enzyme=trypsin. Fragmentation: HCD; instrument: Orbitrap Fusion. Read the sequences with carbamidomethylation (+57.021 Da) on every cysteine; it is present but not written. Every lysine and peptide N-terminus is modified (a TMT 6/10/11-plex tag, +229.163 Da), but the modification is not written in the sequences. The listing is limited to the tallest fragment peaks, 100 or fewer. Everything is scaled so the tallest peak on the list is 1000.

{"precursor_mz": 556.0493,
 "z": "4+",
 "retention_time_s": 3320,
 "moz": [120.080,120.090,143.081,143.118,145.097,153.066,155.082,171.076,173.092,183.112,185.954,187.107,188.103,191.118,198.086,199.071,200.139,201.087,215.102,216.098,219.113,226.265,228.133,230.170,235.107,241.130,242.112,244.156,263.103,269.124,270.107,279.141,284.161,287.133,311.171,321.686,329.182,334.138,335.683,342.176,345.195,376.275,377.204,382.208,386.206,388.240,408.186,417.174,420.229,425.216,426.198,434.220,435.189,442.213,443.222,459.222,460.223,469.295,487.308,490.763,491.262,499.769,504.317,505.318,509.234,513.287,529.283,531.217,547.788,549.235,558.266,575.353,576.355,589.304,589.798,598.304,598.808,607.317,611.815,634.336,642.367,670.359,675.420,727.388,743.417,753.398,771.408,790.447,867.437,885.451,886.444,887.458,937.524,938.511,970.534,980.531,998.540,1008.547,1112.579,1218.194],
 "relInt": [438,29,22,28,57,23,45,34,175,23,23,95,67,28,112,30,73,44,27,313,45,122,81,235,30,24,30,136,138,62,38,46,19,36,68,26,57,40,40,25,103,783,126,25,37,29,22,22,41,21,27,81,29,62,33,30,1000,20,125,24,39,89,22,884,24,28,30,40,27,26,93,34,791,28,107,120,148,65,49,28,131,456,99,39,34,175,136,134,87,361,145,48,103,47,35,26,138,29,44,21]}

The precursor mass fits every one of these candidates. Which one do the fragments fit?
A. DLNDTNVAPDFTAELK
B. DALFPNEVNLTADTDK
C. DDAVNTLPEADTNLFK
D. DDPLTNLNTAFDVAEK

Answer: D (DDPLTNLNTAFDVAEK). Matched b and y ions per candidate: 2 for A, 2 for B, 3 for C and 14 for D.

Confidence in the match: 0.99
Assignments: 120.080 [imm(F)], 145.097 [int TA-CO], 155.082 [int TA-H2O], 173.092 [int TA], 187.107 [int DV-CO], 188.103 [int TN-CO], 191.118 [int AF-CO], 198.086 [int TN-H2O], 200.139 [int NL-CO], 201.087 [int AE], 215.102 [int DV], 216.098 [int TN], 219.113 [int AF], 228.133 [int NL], 230.170 [cleaved tag], 235.107 [int FD-CO], 244.156 [y2-H2O++], 263.103 [int FD], 269.124 [int NTA-H2O], 287.133 [int NTA], 311.171 [int LTN-H2O], 329.182 [int LTN], 334.138 [int AFD], 342.176 [int NLN], 345.195 [b1], 376.275 [y1], 435.189 [int TAFD], 442.213 [b2-H2O], 443.222 [int TNLN], 460.223 [b2], 487.308 [y2-H2O], 505.318 [y2], 529.283 [a3], 576.355 [y3], 642.367 [a4], 670.359 [b4], 675.420 [y4], 743.417 [a5], 753.398 [b5-H2O], 771.408 [b5], 790.447 [y5], 867.437 [b6-H2O], 885.451 [b6], 937.524 [y6], 970.534 [a7], 980.531 [b7-H2O], 998.540 [b7], 1008.547 [y7], 1112.579 [b8]